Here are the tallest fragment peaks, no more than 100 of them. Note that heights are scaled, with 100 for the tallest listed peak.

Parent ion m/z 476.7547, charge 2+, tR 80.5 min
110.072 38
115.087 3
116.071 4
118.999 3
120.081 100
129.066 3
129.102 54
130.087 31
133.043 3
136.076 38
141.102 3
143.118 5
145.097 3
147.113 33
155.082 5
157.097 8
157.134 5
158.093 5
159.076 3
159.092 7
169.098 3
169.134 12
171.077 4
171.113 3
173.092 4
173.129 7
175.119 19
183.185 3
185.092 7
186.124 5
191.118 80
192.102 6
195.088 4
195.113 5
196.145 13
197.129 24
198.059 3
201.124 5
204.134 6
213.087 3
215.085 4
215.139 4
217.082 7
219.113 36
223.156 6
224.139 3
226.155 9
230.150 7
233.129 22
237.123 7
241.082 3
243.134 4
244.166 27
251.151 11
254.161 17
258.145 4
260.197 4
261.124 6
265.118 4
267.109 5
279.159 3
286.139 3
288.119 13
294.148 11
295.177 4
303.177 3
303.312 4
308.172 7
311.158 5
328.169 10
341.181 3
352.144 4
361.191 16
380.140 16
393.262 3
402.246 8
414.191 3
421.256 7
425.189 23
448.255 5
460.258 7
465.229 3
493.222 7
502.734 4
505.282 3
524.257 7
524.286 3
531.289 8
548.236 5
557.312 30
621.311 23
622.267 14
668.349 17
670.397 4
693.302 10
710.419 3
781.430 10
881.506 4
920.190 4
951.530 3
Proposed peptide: AFLPVMM(+15.99)K (95%)
Molecular formula: C44H73N9O10S2
Monoisotopic mass: 951.4922 Da
Error: +2.8 ppm
Matched intensity: 44%
Protein's organism: Mus musculus
Precursor neutral mass: 951.495 Da
Order not fixed by the main ion series: A1-F2
Fragment annotation:
- 120.081: imm F
- 129.102: y_1-H2O
- 130.087: y_1-NH3
- 147.113: y_1
- 191.118: a_2
- 219.113: b_2
- 230.150: y_2-CH4SO
- 279.159: y_5-CH4SO(2+)
- 294.148: y_2
- 311.158: y_5(2+)
- 328.169: int PVM
- 361.191: y_3-CH4SO
- 425.189: y_3
- 460.258: y_4-CH4SO
- 524.257: y_4
- 557.312: y_5-CH4SO
- 621.311: y_5
- 670.397: y_6-CH4SO

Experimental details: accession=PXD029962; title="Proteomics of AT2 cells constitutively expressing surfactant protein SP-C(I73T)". The biological source of the sample is Mus musculus. Conditions of this sample: strain: C57BL/6J; material: isolated lung alveolar type 2 cells; genotype: Sftpc I73T knock-in (I73T/CreERT). Proteolytic enzyme: trypsin. These are HCD spectra acquired on Q Exactive HF.